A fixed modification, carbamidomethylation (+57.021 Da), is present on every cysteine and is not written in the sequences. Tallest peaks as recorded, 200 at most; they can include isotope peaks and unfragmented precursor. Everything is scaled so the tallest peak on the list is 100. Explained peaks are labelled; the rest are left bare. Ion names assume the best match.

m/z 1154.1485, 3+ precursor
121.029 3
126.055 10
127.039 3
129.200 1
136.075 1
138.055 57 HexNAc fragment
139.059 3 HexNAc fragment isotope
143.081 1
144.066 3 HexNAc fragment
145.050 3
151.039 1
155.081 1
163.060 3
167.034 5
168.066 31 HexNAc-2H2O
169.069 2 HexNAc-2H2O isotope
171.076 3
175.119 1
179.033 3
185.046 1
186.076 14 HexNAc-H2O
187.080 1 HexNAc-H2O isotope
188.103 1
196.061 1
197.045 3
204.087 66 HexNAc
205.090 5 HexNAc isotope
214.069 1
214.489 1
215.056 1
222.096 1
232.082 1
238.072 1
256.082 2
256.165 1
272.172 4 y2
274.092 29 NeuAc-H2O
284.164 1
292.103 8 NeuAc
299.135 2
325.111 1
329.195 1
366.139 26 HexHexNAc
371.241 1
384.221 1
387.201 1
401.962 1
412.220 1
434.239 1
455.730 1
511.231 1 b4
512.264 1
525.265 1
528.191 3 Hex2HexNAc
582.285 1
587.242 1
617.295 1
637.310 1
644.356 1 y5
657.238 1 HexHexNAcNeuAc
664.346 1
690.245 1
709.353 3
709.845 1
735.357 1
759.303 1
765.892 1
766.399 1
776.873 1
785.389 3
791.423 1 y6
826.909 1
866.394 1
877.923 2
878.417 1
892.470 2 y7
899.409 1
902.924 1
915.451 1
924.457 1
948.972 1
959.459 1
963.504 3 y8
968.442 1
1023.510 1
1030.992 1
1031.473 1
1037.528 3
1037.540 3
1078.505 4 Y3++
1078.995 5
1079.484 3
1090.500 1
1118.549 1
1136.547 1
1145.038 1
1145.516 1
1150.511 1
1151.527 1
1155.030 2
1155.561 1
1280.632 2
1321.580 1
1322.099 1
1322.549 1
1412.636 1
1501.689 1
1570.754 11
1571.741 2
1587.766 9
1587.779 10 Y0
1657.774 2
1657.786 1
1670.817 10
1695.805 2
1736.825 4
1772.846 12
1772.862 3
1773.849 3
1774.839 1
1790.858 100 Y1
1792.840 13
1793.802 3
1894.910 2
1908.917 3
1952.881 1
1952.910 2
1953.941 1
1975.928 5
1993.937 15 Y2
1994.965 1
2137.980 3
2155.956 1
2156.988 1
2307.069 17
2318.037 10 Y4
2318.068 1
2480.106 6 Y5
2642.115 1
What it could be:
  EMLHN(+1872.65)ATFCLVPR, probability 90%
PTMs: an N-glycan of composition HexNAc3Hex6NeuAc1 on N5
Elemental formula: C140H226N24O72S2
Error: +1.0 ppm
Matched intensity: 64%
Protein match: Exostosin-1 (EXT1, Q16394)
Location: 326-338
Species: Homo sapiens

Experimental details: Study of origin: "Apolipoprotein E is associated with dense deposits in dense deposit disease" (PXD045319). The sample originates from Homo sapiens. Recorded for this sample: material: laser-microdissected glomeruli (FFPE kidney biopsy). Protease: trypsin.